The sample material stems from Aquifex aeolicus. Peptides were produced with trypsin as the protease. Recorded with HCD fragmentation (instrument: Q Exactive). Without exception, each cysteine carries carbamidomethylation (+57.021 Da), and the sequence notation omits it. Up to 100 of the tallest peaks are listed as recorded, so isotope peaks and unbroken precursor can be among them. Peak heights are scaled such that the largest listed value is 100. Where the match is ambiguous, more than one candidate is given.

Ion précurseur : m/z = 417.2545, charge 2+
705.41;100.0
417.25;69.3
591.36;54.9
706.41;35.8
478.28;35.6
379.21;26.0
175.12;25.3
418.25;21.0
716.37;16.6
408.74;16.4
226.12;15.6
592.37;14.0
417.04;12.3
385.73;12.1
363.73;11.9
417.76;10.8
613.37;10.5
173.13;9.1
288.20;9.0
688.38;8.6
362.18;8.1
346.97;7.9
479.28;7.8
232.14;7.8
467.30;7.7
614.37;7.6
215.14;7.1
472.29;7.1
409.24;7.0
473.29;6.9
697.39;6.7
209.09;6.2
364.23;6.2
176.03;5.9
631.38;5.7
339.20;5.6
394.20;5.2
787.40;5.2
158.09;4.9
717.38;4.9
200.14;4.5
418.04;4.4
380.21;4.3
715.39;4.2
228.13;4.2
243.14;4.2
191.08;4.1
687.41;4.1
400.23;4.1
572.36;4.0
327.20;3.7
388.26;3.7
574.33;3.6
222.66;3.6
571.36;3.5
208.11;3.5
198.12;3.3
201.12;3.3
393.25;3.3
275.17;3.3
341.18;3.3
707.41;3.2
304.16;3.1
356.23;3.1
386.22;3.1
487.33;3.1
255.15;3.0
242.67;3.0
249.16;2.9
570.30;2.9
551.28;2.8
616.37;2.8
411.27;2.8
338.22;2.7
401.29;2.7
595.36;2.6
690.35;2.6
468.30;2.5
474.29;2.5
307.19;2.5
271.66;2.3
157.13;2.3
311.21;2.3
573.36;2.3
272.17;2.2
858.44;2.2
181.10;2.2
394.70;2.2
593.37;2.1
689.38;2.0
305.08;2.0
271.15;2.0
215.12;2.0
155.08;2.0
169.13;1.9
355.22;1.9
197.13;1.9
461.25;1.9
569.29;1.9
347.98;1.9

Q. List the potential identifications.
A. KNLVFGR
Probability correct: 99%
Competing matches: nothing close

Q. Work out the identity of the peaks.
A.
y1: 175.12
y2: 232.14
y3: 379.21
y4: 478.28
y5: 591.36
y6: 705.41
b2: 243.14
b3: 356.23
y1-NH3: 158.09
y3-NH3: 362.18
y4-NH3: 461.25
y5-NH3: 574.33
y6-NH3: 688.38
b2-NH3: 226.12
b3-H2O: 338.22
b3-NH3: 339.20
parent-NH3++: 408.74
int. NL-CO: 200.14
int. NL: 228.13
int. NLV: 327.20
int. LVFG: 417.25
y3 M+1: 380.21
parent-NH3++ M+1: 409.24
y4 M+1: 479.28
y5 M+1: 592.37
y5 M+2: 593.37
y6-NH3 M+1: 689.38
y6 M+1: 706.41
y6 M+2: 707.41
Further peaks fit a co-eluting peptide: M(ox)AEVLGAK/2 at m/z 417.72, with y3 275.17, y4 388.26, y5 487.33, y6 616.37, y7 687.41